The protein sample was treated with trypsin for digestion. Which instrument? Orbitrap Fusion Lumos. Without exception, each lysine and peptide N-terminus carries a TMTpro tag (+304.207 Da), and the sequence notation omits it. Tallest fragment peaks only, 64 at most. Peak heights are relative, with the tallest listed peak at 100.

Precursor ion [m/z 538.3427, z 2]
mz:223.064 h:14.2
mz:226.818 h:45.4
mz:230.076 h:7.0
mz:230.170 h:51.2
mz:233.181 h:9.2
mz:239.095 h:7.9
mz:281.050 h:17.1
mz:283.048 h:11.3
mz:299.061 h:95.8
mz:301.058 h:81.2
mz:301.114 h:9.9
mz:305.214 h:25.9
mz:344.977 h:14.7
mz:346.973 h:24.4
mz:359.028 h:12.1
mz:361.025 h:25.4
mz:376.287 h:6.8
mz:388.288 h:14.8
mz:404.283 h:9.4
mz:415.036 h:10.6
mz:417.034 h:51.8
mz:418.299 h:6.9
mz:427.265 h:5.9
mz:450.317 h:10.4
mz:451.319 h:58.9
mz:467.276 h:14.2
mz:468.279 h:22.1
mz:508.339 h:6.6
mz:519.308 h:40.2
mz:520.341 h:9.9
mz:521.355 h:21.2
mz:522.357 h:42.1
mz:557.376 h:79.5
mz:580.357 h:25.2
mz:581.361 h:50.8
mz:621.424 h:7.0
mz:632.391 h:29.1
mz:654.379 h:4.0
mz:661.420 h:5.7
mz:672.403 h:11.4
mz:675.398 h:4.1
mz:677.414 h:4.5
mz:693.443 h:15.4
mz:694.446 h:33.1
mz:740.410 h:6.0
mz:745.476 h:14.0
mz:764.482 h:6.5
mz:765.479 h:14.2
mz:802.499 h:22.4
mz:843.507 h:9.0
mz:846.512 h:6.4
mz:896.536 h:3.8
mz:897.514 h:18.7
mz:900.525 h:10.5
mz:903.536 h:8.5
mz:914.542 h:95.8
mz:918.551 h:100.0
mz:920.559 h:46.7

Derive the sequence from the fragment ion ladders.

Neutral precursor mass: 1074.671 Da, from m/z 538.3427 at charge 2+.

Stepping through the b ions from the N-terminus, beginning from a proton (1.007):
b1 404.283: +403.276 = V with the terminal +304.21
b2 519.308: +115.025 = D
b3 632.391: +113.083 = L/I
b4 745.476: +113.085 = L/I
b5 802.499: +57.023 = G
Gap between the last b ion and the whole peptide (MH+, less water): 255.17 = possibly R + V (order not shown)

Sequence with mass gaps: VDLLG<255.17>. I and L are not distinguished.

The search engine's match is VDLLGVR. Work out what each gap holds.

255.17: VR, 255.170 by calculation
Peptide mass: 1074.672 Da (calculated).

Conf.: strong
Assigned peaks: 557.376 [y5], 672.403 [y6], 404.283 [b1], 519.308 [b2], 632.391 [b3], 745.476 [b4], 802.499 [b5], 427.265 [y4-NH3], 376.287 [a1], 305.214 [whole tag]